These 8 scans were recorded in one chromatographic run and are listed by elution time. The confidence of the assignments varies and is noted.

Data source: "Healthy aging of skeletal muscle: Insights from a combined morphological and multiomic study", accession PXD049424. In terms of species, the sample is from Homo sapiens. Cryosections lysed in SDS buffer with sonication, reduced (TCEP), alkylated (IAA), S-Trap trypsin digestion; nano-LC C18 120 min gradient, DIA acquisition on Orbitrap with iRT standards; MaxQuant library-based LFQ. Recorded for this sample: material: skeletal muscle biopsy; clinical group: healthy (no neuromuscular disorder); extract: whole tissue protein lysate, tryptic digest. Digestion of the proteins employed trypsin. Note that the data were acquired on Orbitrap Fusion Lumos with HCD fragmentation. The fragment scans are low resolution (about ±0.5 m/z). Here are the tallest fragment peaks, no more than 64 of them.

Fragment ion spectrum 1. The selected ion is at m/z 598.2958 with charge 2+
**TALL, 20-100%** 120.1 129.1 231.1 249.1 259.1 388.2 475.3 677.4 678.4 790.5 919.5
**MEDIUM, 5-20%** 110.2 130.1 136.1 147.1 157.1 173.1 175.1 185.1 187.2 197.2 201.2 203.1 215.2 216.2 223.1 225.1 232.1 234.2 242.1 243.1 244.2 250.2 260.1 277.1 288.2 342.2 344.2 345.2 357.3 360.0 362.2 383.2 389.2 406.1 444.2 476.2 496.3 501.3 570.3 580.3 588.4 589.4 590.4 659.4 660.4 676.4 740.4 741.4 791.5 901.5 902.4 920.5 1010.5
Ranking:
1. EFEISN[Deamidated]LQSK [good]
Molecular formula: C52H82N12O20
Error: +0.2 ppm
Backbone bonds with an ion: 8 of 9
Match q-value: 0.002
Ion assignments:
  677.4 y(6)
  249.1 a(2)
  790.5 y(7)
  919.5 y(8)
  259.1 b(2)-H2O
  120.1 immonium F
  388.2 b(3)-H2O
  475.3 y(4)
  678.4 y(6) iso1
  129.1 y(1)-H2O
  590.4 y(5)
  791.5 y(7) iso1
  277.1 b(2)
  234.2 y(2)
  362.2 y(3)
  406.1 b(3)
  920.5 y(8) iso1
  147.1 y(1)
  901.5 y(8)-H2O
  589.4 prec-H2O²⁺
  345.2 y(3)-NH3
  659.4 y(6)-H2O
  501.3 b(4)-H2O
  344.2 y(3)-H2O
  389.2 b(3)-H2O iso1
  476.2 y(4) iso1

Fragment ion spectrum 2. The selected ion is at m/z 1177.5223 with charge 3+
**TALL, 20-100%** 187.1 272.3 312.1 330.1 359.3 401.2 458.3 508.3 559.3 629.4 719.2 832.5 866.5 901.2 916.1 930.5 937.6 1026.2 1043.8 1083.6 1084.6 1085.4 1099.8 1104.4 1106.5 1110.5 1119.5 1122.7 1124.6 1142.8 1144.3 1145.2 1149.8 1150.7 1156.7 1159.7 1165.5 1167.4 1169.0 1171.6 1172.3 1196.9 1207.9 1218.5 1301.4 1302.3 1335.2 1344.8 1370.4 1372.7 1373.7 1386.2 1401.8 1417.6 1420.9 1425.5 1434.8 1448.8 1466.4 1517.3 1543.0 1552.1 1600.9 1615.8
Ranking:
1. LTDVGIEDSGEYM[Oxidation]C[Carbamidomethyl]EAQNEAGSDHC[Carbamidomethyl]SSIVIVK with an M+1 precursor [good]
Molecular formula: C144H229N39O58S3
Backbone bonds with an ion: 9 of 31
Ion assignments:
  1372.7 y(13)
  330.1 b(3)
  359.3 y(3)
  1207.9 y(21)²⁺
  1401.8 y(25)²⁺
  1466.4 y(26)²⁺
  1615.8 y(15)
  1600.9 y(29)²⁺
  187.1 a(2)
  458.3 y(4)
  930.5 b(9)
  1373.7 y(13) iso1

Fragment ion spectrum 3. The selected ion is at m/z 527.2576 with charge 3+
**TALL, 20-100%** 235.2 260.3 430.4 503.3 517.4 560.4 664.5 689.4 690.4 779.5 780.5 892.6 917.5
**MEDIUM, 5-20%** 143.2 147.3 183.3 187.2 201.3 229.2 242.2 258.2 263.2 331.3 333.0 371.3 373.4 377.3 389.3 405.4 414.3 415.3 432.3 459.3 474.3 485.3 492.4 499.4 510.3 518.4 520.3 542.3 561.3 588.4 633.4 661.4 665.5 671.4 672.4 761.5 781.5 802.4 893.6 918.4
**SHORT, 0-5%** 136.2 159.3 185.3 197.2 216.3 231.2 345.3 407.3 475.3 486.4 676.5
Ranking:
1. SQDTKTTQGNGGQTR with an M+1 precursor [firm]
Molecular formula: C60H103N23O27
Backbone bonds with an ion: 8 of 14
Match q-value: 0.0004
Ion assignments:
  689.4 y(7)
  690.4 y(7) iso1
  560.4 b(5)
  258.2 y(2)-H2O
  414.3 b(4)-H2O
  432.3 b(4)
  561.3 b(5) iso1
  588.4 b(12)²⁺
  661.4 b(6)
  331.3 b(3) or b(6)²⁺
  542.3 b(5)-H2O
  510.3 y(10)²⁺
  474.3 b(9)²⁺
  216.3 b(2)
  345.3 y(7)²⁺
  231.2 y(4)²⁺

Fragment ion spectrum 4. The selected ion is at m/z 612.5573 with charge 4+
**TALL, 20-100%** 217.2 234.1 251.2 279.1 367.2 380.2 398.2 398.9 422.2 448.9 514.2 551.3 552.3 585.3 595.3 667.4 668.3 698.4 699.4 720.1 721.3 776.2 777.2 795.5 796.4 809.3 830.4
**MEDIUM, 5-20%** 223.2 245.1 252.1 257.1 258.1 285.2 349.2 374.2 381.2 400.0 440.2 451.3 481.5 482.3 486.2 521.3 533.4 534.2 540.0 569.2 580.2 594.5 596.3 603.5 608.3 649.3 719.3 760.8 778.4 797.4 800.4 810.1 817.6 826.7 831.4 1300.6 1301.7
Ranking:
1. LHEATDYPWRPALTPFEFQK with an M+1 precursor [tentative]
2. LHEATDYPWR[Deamidated]PALTPFEFQK [speculative]
The 1 Da shift has two readings: isotope or deamidation.
Ion assignments, assuming the first:
  795.5 y(6)
  251.2 b(2)
  398.2 y(6)²⁺
  796.4 y(6) iso1
  667.4 y(11)²⁺ or b(6)
  776.2 b(13)²⁺
  809.3 y(13)²⁺
  698.4 y(5)
  380.2 b(3)
  551.3 y(4)
  699.4 y(5) iso1
  422.2 y(3)
  830.4 b(7)
  448.9 y(7)²⁺
  719.3 b(12)²⁺
  223.2 a(2)
  451.3 b(4)
  817.6 b(14)-H2O²⁺
  649.3 b(6)-H2O
  826.7 b(14)²⁺
  540.0 y(13)³⁺
  258.1 y(2)-NH3
  760.8 y(12)²⁺
  257.1 y(2)-H2O

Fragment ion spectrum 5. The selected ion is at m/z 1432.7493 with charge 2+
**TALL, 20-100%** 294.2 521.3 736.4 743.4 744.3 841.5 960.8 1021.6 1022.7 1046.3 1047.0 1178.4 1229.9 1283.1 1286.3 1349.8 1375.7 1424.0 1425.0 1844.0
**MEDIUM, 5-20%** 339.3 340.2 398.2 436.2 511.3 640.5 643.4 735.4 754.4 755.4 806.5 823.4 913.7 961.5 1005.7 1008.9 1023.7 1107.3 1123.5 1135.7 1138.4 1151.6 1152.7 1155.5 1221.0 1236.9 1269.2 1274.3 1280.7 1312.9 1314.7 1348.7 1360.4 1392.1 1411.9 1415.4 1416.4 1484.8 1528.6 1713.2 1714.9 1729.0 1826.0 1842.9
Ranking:
1. DGKPLKDSPNVQ[Deamidated]TSFLDNTATLNIFK [tentative]
2. DGKPLKDSPN[Deamidated]VQTSFLDNTATLNIFK [speculative]
3. DGKPLKDSPNVQTSFLDNTATLNIFK with an M+1 precursor [speculative]
4. DGKPLKDSPNVQTSFLDN[Deamidated]TATLNIFK [speculative]
The 1 Da shift has two readings: isotope or deamidation.
Ion assignments, assuming the first:
  1375.7 y(25)²⁺
  1424.0 prec-H2O²⁺
  1229.9 b(23)²⁺
  1283.1 y(23)²⁺
  841.5 b(8)
  736.4 b(7)-H2O
  1021.6 y(9)
  1844.0 b(17)
  1286.3 b(24)²⁺
  294.2 y(2)
  521.3 y(4)
  1022.7 y(9) iso1
  754.4 b(7)
  823.4 b(8)-H2O
  806.5 y(7)
  1151.6 b(11)
  1729.0 b(16)
  1280.7 b(12)
  398.2 b(4)
  1826.0 b(17)-H2O
  735.4 y(6)
  511.3 b(5)

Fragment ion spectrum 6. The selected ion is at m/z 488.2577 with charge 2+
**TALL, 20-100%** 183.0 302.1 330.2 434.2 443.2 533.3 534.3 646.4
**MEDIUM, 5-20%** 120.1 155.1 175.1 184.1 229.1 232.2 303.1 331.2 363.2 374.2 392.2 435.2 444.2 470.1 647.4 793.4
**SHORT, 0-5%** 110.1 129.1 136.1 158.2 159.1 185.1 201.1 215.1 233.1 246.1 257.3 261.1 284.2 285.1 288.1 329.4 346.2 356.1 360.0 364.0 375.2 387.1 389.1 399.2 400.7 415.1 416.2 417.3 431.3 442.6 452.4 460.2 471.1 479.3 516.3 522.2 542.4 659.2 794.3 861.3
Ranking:
1. [Formyl]-GPFLVAMGR [good]
Molecular formula: C44H70N12O11S
Error: +0.1 ppm
Backbone bonds with an ion: 7 of 8
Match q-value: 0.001
Ion assignments:
  533.3 y(5)
  330.2 b(3)
  302.1 a(3)
  434.2 y(4)
  183.0 b(2)
  646.4 y(6)
  534.3 y(5) iso1
  443.2 b(4)
  363.2 y(3)
  435.2 y(4) iso1
  647.4 y(6) iso1
  232.2 y(2)
  175.1 y(1)
  444.2 b(4) iso1
  155.1 a(2)
  793.4 y(7)
  120.1 immonium F
  364.0 y(3) iso1
  417.3 y(4)-NH3
  215.1 y(2)-NH3
  542.4 b(5)
  516.3 y(5)-NH3
  346.2 y(3)-NH3
  794.3 y(7) iso1

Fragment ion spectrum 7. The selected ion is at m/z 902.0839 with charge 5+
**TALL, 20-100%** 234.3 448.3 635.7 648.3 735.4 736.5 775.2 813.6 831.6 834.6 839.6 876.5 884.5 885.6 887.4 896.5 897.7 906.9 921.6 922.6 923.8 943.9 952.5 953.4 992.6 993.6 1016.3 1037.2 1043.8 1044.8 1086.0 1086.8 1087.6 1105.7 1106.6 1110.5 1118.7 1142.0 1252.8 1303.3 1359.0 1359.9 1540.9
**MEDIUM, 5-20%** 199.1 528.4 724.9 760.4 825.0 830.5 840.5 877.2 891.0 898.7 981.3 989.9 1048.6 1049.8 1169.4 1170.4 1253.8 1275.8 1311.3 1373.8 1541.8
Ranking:
1. LLSHC[Glutathione]LLVTLAAHLPAEFTPAVHASLDKFLASVSTVLTSK [speculative]
Ion assignments:
  992.6 y(10)
  839.6 b(13)²⁺
  735.4 y(7)
  921.6 y(9)
  1086.0 y(21)²⁺ or b(28)³⁺
  993.6 y(10) iso1
  1105.7 y(11)
  922.6 y(9) iso1
  1359.0 y(26)²⁺
  834.6 y(8)
  1540.9 b(12)
  736.5 y(7) iso1
  1106.6 y(11) iso1
  234.3 y(2)
  448.3 y(4)
  648.3 y(6)
  1252.8 y(12) or b(21)²⁺
  952.5 y(18)²⁺
  989.9 y(28)³⁺
  1541.8 b(12) iso1

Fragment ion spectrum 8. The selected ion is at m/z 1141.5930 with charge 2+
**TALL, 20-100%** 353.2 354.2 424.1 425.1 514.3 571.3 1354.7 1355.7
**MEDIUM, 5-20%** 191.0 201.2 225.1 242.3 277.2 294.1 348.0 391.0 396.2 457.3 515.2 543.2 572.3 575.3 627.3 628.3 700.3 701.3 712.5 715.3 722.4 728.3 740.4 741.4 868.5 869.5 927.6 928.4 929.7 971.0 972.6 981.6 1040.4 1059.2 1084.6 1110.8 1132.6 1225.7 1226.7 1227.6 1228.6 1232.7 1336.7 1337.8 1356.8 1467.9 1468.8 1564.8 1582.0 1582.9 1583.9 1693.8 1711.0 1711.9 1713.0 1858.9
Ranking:
1. ELQAFEN[Ammonia-loss]IEDEIKLIGYFK [speculative]
2. ELQ[Ammonia-loss]AFENIEDEIKLIGYFK [speculative]
The site of the modification is ambiguous.
Ion assignments, assuming the first:
  353.2 b(3)-H2O
  424.1 b(4)-H2O
  1354.7 y(11)
  514.3 y(4)
  571.3 b(5)-H2O
  1355.7 y(11) iso1
  740.4 y(6)
  294.1 y(2)
  627.3 y(5)
  868.5 y(7)
  1225.7 y(10)
  700.3 b(6)-H2O
  1467.9 y(12)
  1110.8 y(9)
  515.2 y(4) iso1
  1226.7 y(10) iso1
  981.6 y(8)
  225.1 b(2)-H2O
  1564.8 y(13)
  1693.8 y(14)
  457.3 y(3)
  1336.7 y(11)-H2O
  741.4 y(6) iso1
  869.5 y(7) iso1
  1040.4 b(9)-NH3
  1132.6 prec-H2O²⁺
  722.4 y(6)-H2O
  277.2 y(2)-NH3